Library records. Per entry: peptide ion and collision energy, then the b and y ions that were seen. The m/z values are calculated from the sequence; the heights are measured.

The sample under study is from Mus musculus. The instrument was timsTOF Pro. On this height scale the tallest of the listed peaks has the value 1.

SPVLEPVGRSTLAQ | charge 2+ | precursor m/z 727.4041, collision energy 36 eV
397.245; 1.00 [b4] | 519.277; 0.18 [y5] | 526.287; 0.40 [b5] |
675.378; 0.12 [y6] | 732.400; 0.50 [y7] | 928.521; 0.56 [y9] |
1057.564; 0.38 [y10]

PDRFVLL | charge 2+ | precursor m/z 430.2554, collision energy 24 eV
369.188; 0.32 [b3] | 516.257; 0.53 [b4] | 615.325; 1.00 [b5] |
647.424; 0.20 [y5] | 728.409; 0.57 [b6] | 762.451; 0.43 [y6]

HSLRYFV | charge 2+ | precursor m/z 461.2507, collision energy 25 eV
338.182; 0.18 [b3] | 428.218; 0.50 [y3] | 494.283; 0.29 [b4] |
584.319; 0.50 [y4] | 657.347; 0.31 [b5] | 697.403; 0.74 [y5] |
784.435; 1.00 [y6] | 804.415; 0.19 [b6]

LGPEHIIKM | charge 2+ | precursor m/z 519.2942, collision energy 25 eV
391.237; 0.34 [y3] | 397.208; 0.44 [b4] | 504.321; 0.19 [y4] |
534.267; 0.57 [b5] | 641.380; 0.35 [y5] | 647.351; 0.73 [b6] |
760.435; 1.00 [b7] | 770.423; 0.26 [y6] | 867.476; 0.30 [y7] |
888.530; 0.22 [b8] | 924.497; 0.34 [y8]

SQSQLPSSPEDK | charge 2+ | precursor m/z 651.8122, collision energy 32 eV
431.188; 0.40 [b4] | 488.235; 1.00 [y4] | 544.273; 0.48 [b5] |
575.267; 0.68 [y5] | 641.325; 0.30 [b6] | 662.299; 0.63 [y6] |
759.352; 0.97 [y7] | 815.389; 0.28 [b8] | 872.436; 0.62 [y8] |
1000.495; 0.43 [y9] | 1087.527; 0.34 [y10]

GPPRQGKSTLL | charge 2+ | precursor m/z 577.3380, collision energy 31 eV
346.234; 0.81 [y3] | 408.235; 1.00 [b4] | 536.294; 0.52 [b5] |
593.315; 0.61 [b6] | 721.410; 0.92 [b7] | 808.442; 0.55 [b8] |
902.542; 0.55 [y8] | 909.490; 0.62 [b9] | 999.595; 0.44 [y9]

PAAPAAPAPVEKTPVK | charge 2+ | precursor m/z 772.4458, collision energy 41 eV
337.187; 0.50 [b4] | 343.234; 0.36 [y3] | 408.224; 0.52 [b5] |
444.282; 0.41 [y4] | 479.261; 0.89 [b6] | 572.377; 1.00 [y5] |
576.314; 0.36 [b7] | 647.351; 0.66 [b8] | 701.419; 0.39 [y6] |
800.488; 0.08 [y7] | 897.540; 0.50 [y8] | 972.515; 0.17 [b11] |
1065.630; 0.59 [y10]

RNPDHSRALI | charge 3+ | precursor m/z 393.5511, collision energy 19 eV
310.649; 0.50 [b5^2+] | 348.711; 0.86 [y6^2+] | 432.215; 1.00 [b7^2+] |
472.324; 0.52 [y4] | 483.231; 0.19 [b4] | 524.276; 0.22 [b9^2+] |
559.356; 0.38 [y5] | 696.415; 0.70 [y6]

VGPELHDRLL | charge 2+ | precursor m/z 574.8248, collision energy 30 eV
383.193; 0.11 [b4] | 401.287; 0.15 [y3] | 496.277; 0.11 [b5] |
516.314; 0.41 [y4] | 633.336; 0.11 [b6] | 653.373; 1.00 [y5] |
748.362; 0.09 [b7] | 766.457; 0.59 [y6] | 895.500; 0.18 [y7] |
904.464; 0.05 [b8] | 992.552; 0.23 [y8] | 1017.548; 0.05 [b9] |
1049.574; 0.14 [y9]

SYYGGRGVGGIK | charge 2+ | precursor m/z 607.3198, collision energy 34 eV
374.240; 0.81 [y4] | 684.310; 0.80 [b6] | 741.331; 0.76 [b7] |
800.474; 0.55 [y9] | 840.400; 1.00 [b8] | 954.443; 0.69 [b10] |
963.537; 0.42 [y10] | 1067.527; 0.59 [b11]

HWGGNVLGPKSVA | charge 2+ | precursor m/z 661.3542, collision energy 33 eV
438.188; 0.50 [b4] | 501.303; 0.76 [y5] | 558.325; 1.00 [y6] |
651.300; 0.69 [b6] | 764.384; 0.11 [b7] | 770.477; 0.61 [y8] |
821.405; 0.68 [b8] | 884.520; 0.11 [y9] | 998.563; 0.23 [y11]